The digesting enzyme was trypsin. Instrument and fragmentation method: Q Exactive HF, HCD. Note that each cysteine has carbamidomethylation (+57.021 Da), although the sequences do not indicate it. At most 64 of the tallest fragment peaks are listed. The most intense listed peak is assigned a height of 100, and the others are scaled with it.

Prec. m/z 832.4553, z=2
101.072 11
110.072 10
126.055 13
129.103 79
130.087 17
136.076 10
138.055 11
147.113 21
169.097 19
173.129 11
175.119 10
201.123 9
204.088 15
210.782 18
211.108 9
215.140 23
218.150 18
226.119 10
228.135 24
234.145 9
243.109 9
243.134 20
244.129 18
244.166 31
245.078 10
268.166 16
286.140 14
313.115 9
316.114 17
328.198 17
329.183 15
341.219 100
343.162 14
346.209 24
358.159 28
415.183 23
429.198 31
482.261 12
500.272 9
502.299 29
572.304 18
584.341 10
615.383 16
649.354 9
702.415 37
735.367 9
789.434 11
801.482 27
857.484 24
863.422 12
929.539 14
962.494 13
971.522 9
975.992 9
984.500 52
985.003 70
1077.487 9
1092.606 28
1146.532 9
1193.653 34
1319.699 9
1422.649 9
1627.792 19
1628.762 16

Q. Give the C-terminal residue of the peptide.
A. It is lysine (K).

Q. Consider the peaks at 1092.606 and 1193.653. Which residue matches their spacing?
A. For a gap of 101.047, the match is threonine (T), with residue mass 101.048.

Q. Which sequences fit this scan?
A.
1. LNDKTYQVSLGVQAK (confidence 0.99)

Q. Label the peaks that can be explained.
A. 101.072 Q immonium, 129.103 y1-H2O, 130.087 y1-NH3, 136.076 Y immonium, 147.113 y1, 201.123 y2-NH3, 211.108 b2-NH3, 218.150 y2, 228.135 b2, 328.198 y3-H2O, 329.183 y3-NH3, 343.162 b3, 346.209 y3, 502.299 y5, 572.304 b5, 615.383 y6, 702.415 y7, 735.367 b6, 801.482 y8, 863.422 b7, 929.539 y9, 962.494 b8, 1092.606 y10, 1193.653 y11

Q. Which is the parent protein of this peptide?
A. Tropomyosin-1-like (LOC116307355, A0A6P8J928, Actinia tenebrosa), residues 60 to 74.

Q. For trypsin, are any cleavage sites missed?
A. Missed cleavages: 1; C-terminal to K4.

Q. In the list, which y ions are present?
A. y1, y2, y3, y5, y6, y7, y8, y9, y10 and y11.